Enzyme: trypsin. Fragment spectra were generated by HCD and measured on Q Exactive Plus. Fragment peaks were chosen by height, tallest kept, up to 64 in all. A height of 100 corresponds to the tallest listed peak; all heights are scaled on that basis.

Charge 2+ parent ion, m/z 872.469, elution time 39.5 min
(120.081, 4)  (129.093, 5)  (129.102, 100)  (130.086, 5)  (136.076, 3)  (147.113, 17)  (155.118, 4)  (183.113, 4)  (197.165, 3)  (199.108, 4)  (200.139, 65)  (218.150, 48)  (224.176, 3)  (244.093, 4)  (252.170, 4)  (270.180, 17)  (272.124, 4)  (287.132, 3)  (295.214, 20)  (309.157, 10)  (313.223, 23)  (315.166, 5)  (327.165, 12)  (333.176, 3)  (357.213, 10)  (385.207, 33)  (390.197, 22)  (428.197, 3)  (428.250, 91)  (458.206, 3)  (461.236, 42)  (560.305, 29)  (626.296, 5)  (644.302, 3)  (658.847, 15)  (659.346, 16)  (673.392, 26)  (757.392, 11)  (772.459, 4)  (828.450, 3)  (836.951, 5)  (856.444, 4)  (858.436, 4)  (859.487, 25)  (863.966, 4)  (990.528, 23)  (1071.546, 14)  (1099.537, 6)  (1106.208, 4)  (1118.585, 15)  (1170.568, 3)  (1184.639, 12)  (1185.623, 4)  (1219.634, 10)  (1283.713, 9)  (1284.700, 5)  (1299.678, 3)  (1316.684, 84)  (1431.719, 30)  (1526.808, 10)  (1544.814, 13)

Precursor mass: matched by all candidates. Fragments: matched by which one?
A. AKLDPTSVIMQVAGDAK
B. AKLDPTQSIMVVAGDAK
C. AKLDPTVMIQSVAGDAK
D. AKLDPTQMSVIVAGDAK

AKLDPTQMSVIVAGDAK, labeled D. In terms of matched b and y ions, the counts are 19 for A, 20 for B, 20 for C and 24 for D.

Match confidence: 99%
Peak identities: 129.102 y1-H2O, 428.250 b4, 1316.684 y13, 200.139 b2, 218.150 y2, 461.236 y5, 1431.719 y14, 560.305 y6, 673.392 y7, 859.487 y9, 313.223 b3, 990.528 y10, 390.197 y4, 295.214 b3-H2O, 147.113 y1, 659.346 y13(2+) M+1, 658.847 y13(2+), 1118.585 y11, 1071.546 b10, 1544.814 y15, 327.165 PTQ internal, 1184.639 b11, 1219.634 y12, 357.213 KLD internal, 1526.808 b15, 309.157 PTQ-H2O internal, 1283.713 b12, 315.166 y3-H2O, 130.086 y1-NH3, 836.951 y16(2+), 772.459 y8, 199.108 PT internal, 183.113 b2-NH3, 863.966 precursor-NH3(2+), 244.093 AGD internal, 333.176 y3, 1299.678 y13-NH3, 458.206 PTQM internal